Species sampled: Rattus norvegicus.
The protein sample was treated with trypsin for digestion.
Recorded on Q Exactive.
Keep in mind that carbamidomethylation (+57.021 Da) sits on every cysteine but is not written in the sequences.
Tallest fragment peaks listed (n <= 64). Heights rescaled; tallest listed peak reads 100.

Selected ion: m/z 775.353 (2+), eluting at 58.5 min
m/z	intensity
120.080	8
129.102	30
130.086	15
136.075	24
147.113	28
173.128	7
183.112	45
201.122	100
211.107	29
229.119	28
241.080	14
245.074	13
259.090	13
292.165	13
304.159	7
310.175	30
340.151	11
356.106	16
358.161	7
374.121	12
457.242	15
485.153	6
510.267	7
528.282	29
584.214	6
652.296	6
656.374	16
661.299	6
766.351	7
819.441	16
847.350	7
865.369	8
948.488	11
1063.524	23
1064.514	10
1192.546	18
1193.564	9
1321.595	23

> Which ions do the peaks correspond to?
a2 at 201.122; y1-H2O at 129.102; y2 at 310.175; y4 at 528.282; b2-H2O at 211.107; y1 at 147.113; b2 at 229.119; immonium Y at 136.075; y10 at 1321.595; y8 at 1063.524; y9 at 1192.546; y5 at 656.374; int. EED-H2O at 356.106; y6 at 819.441; y3 at 457.242; y1-NH3 at 130.086; int. EE-H2O at 241.080; int. EE at 259.090; y2-H2O at 292.165; int. ED at 245.074; int. EED at 374.121; b3-H2O at 340.151; y7 at 948.488; immonium F at 120.080; precursor-H2O^2+ at 766.351; b3 at 358.161; y10^2+ at 661.299; y10-H2O^2+ at 652.296; b5-H2O at 584.214

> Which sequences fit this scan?
EVEEDEYKAFYK
ID confidence: 0.99

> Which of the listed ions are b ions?
b2 and b3.

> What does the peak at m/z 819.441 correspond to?
The annotation at m/z 819.441 is y6, which stands for the last 6 residues (YKAFYK), charge 1+.

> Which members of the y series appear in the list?
y1, y2, y3, y4, y5, y6, y7, y8, y9 and y10.

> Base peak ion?
m/z: 201.122 | Ion: a2 | Description: the first 2 residues (EV), charge 1+, minus CO